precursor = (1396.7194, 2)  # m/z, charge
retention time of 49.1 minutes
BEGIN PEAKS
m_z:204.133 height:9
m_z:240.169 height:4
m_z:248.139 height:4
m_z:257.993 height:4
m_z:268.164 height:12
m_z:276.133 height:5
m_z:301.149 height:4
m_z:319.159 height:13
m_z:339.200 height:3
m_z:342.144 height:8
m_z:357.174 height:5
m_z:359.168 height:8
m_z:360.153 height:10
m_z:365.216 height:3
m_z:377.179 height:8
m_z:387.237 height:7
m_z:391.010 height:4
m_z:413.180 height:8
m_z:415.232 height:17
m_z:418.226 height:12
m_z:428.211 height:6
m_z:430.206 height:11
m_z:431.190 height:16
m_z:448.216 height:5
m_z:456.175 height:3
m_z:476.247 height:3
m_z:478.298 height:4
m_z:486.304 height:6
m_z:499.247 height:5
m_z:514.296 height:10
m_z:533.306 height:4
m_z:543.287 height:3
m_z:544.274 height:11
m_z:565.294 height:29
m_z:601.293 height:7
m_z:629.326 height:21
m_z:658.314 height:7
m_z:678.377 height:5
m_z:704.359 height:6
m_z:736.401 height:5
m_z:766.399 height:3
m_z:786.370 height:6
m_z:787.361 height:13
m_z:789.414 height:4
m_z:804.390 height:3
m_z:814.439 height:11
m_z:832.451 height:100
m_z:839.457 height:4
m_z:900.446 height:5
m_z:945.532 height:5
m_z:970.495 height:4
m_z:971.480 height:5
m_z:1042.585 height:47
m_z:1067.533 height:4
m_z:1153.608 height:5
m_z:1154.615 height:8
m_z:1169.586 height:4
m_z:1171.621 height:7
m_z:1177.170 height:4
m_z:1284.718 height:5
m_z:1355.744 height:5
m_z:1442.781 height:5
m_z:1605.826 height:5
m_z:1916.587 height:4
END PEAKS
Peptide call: QFTALGGELAAQYSALEPLPGIFVDGK (0.99)
Mods: none; Formula: C129H198N30O39; Intensity explained: 82%; Cleavages seen: 17 of 26; Source protein: PgPepO oligopeptidase peptidase family M13 (Fjoh_0959, A5FLC8); Location: 564-590
Fragment assignments: 204.13 [y2] | 248.14 [a2] | 268.16 [internal LPG] | 276.13 [b2] | 301.15 [y3-H2O] | 319.16 [y3] | 357.17 [internal LGGE] | 359.17 [b3-H2O] | 360.15 [b3-NH3] | 365.22 [internal PLPG] | 377.18 [b3] | 415.23 [internal PGIF] | 418.23 [y4] | 430.21 [b4-H2O] | 431.19 [b4-NH3] | 448.22 [b4] | 478.30 [internal PLPGI] | 514.30 [internal PGIFV] | 543.29 [b5-H2O] | 544.27 [b5-NH3] | 565.29 [y5] | 601.29 [b6-NH3] | 629.33 [internal PGIFVD] | 658.31 [b7-NH3] | 678.38 [y6] | 786.37 [b8-H2O] | 787.36 [b8-NH3] | 804.39 [b8] | 814.44 [y8-H2O] | 832.45 [y8] | 900.45 [b9-NH3] | 945.53 [y9] | 970.50 [b10-H2O] | 971.48 [b10-NH3] | 1042.59 [y10] | 1153.61 [y11-H2O] | 1169.59 [b12-H2O] | 1171.62 [y11] | 1284.72 [y12] | 1355.74 [y13] | 1442.78 [y14] | 1605.83 [y15]

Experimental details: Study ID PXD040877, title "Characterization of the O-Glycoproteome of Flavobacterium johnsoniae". Species of origin: Flavobacterium johnsoniae UW101. Experimental condition: strain: UW101; material: soluble fraction; extract: SDS-PAGE gel bands, trypsin digest. Digestion was done with trypsin. The instrument was Orbitrap Fusion Lumos.